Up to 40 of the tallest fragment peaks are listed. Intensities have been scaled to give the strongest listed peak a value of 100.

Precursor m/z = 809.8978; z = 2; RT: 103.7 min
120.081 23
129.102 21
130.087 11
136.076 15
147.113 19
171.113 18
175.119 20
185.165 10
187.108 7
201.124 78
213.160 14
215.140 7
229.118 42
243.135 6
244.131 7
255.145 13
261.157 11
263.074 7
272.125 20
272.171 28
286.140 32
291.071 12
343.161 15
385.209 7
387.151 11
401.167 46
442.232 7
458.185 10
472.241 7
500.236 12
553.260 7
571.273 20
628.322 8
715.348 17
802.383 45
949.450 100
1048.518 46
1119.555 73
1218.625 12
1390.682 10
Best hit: DIGDVAVFSSNNQPR (0.99)
Mods: none
Elemental formula: C68H107N21O25
Calculated mass: 1617.7747 Da
Precursor error: +3.9 ppm
Matched intensity: 80%
Bond coverage: 11 of 14
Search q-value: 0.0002
Source protein: Low-density lipoprotein receptor-related protein (lrp-1, Q04833)
Order taken from the database: D1-I2, N11-Q13
Identified fragments:
120.081  Imm-F
171.113  internal IG
175.119  y1+
201.124  a2+
229.118  b2+
255.145  y2-NH3+
272.125  internal GDV
272.171  y2+
286.140  b3+
343.161  internal GDVA
385.209  internal IGDV
401.167  b4+
472.241  a5+
500.236  b5+
553.260  b6-H2O+
571.273  b6+
628.322  y5+
715.348  y6+
802.383  y7+
949.450  y8+
1048.518  y9+
1119.555  y10+
1218.625  y11+
1390.682  y13+

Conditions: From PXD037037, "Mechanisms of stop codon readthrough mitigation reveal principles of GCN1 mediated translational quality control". The study's record names Caenorhabditis elegans and Homo sapiens. The enzyme used for digestion was trypsin. Fragmentation by HCD; spectra measured on Q Exactive HF.